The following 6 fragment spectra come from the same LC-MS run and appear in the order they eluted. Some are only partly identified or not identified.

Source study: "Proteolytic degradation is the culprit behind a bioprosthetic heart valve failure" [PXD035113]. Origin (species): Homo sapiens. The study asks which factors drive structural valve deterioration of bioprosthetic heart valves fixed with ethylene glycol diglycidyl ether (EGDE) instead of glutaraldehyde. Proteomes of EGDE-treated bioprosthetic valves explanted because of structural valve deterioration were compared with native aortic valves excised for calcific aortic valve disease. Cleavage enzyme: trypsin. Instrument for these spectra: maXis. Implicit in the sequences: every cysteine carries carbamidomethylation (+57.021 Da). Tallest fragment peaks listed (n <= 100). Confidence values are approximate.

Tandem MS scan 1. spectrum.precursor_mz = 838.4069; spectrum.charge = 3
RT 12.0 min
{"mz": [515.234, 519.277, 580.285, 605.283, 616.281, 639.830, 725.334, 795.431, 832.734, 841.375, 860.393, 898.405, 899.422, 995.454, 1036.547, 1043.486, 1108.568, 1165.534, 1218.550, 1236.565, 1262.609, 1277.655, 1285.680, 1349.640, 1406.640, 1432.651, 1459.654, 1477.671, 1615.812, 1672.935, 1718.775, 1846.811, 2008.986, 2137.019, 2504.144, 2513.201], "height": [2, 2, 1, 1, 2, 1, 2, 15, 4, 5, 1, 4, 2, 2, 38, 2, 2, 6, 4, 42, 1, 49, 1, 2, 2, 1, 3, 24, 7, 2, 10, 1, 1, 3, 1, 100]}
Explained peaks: -
Candidate sequences: no peptide assigned

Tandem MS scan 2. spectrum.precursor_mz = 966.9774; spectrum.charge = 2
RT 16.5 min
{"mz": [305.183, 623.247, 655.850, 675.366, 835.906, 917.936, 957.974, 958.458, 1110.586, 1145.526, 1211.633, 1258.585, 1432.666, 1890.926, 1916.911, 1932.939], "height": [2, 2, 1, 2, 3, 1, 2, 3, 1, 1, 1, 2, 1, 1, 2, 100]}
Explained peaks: 1932.94 [precursor], 958.46 [precursor-NH3++], 675.37 [y7], 957.97 [precursor-H2O++], 1258.59 [b10], 1432.67 [b12]
Candidate sequences:
  EEM(+15.99)VSYFLRSSSVLGGR | 45%

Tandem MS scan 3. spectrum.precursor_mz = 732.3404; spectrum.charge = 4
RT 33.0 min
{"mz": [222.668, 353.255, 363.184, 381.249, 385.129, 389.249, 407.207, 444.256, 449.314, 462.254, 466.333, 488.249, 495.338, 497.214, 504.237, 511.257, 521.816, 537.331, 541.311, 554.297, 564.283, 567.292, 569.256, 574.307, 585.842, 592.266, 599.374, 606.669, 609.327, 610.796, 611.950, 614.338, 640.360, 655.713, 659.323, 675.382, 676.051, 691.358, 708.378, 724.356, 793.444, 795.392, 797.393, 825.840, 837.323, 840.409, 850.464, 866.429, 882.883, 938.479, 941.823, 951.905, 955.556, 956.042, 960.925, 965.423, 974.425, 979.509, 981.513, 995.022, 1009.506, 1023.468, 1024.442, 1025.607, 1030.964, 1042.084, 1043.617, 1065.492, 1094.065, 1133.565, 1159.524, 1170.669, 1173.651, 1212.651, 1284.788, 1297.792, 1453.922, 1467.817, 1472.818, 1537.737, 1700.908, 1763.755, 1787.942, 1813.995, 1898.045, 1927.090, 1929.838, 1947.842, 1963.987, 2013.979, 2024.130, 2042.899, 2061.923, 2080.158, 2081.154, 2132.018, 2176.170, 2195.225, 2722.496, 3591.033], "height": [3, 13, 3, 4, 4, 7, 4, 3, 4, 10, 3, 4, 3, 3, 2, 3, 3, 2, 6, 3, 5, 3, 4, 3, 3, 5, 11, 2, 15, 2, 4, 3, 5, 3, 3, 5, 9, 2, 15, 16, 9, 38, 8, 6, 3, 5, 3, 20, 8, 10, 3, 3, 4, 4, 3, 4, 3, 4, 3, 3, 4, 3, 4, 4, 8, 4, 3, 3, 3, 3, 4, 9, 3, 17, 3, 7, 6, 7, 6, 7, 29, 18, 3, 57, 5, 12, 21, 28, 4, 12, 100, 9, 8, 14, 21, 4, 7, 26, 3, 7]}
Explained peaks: -
Candidate sequences: unidentified
Seems to contain ions of: IGPILDNSTLQSEVKPILEK/3 at m/z 732.09, with 381.25 [b4], 599.37 [y5], 1170.67 [y10], 1700.91 [y15], 1814.00 [y16], 2024.13 [y18], 2081.15 [y19]

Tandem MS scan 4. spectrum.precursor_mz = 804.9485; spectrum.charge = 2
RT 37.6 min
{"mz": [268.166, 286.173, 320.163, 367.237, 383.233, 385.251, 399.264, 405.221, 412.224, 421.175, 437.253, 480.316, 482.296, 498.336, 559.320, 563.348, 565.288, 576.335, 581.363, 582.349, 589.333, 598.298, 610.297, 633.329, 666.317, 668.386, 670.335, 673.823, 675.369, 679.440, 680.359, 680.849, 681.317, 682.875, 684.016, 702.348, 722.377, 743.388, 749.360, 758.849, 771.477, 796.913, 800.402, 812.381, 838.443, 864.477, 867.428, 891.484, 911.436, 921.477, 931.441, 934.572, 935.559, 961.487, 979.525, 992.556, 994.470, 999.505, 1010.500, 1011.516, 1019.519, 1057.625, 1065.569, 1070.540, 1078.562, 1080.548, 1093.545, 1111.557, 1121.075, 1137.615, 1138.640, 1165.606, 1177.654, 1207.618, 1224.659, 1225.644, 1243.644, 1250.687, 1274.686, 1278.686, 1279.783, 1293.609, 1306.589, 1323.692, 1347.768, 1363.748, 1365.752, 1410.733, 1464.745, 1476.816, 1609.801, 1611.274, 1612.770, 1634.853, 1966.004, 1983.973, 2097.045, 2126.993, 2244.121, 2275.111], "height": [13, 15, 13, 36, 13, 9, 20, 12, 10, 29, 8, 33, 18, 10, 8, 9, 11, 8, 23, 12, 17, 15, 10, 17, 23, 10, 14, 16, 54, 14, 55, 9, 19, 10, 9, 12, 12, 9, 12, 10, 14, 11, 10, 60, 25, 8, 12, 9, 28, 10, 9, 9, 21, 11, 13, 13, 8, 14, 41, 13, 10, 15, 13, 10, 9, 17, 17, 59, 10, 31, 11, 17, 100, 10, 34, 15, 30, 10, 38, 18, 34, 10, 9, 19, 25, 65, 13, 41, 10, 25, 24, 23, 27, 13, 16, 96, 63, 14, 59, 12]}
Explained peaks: -
Candidate sequences: no confident match

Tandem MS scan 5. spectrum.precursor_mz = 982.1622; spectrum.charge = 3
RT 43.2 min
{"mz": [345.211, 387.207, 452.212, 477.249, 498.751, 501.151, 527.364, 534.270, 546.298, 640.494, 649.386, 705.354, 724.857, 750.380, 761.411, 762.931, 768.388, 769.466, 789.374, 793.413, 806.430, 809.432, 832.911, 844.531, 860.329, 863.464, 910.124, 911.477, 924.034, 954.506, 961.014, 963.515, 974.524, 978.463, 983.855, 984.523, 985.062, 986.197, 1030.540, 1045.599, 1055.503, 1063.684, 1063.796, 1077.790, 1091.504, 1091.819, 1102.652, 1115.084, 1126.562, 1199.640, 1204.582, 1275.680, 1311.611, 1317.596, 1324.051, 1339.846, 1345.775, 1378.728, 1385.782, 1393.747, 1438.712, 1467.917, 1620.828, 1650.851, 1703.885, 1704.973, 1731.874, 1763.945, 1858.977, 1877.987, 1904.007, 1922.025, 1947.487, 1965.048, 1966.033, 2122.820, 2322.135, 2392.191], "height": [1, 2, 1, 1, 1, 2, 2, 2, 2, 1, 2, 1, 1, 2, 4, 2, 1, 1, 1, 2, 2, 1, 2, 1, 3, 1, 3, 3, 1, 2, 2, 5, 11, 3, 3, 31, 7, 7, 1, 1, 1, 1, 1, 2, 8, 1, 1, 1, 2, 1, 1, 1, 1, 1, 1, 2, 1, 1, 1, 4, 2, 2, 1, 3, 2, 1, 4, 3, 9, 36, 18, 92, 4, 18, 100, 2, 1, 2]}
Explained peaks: -
Candidate sequences: no reliable match

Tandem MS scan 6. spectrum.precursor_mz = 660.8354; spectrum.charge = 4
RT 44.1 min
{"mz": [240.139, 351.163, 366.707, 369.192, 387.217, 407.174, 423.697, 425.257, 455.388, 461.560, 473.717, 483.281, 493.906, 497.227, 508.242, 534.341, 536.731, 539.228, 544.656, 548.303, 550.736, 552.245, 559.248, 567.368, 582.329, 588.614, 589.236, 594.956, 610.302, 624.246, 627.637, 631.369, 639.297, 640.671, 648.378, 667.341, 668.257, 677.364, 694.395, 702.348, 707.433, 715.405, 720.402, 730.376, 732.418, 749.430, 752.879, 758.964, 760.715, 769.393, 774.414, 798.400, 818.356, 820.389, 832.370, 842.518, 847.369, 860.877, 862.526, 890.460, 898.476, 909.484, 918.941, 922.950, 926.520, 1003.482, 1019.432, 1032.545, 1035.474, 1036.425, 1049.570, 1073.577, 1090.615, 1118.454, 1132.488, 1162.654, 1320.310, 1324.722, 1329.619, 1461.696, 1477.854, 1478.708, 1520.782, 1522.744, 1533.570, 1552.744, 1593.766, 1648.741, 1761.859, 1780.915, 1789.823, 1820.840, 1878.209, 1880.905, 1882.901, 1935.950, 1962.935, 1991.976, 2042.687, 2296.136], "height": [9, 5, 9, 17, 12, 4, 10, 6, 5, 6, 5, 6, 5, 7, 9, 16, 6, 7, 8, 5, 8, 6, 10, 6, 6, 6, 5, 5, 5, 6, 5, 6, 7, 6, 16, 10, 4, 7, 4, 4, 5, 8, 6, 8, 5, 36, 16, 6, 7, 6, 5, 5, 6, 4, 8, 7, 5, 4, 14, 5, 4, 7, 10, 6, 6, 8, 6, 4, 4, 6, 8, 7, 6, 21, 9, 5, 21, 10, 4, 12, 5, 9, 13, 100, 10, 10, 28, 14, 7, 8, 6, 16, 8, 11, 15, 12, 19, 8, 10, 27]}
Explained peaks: -
Candidate sequences: not identified